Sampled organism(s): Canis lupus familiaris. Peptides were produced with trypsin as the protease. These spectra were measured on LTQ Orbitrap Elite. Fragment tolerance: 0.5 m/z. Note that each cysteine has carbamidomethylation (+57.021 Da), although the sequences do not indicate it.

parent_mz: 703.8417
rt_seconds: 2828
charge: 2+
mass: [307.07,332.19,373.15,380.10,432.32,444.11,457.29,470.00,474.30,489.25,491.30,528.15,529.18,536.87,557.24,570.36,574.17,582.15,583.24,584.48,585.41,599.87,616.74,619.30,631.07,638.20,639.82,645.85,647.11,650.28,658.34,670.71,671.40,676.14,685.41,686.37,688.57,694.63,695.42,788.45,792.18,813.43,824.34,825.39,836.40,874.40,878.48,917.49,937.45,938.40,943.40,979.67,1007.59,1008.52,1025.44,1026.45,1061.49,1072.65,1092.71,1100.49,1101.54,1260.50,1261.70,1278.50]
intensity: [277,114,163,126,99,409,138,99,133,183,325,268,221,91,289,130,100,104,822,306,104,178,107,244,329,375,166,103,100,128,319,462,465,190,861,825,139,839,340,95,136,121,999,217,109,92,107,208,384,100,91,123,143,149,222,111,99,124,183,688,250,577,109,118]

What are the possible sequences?
GAPRPTEDLYCK
Match confidence: high

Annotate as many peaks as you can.
307.07: y2, 583.24: y4, 639.82: y10(2+), 694.63: parent-H2O(2+), 824.34: b8, 825.39: b8 iso1, 937.45: b9, 938.40: b9 iso1, 1025.44: y8, 1026.45: y8 iso1, 1100.49: b10, 1101.54: b10 iso1, 1260.50: b11, 1278.50: y10

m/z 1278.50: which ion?
m/z 1278.50 corresponds to y10, i.e. the last 10 residues (PRPTEDLYCK), charge 1+.

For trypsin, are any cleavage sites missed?
No, none.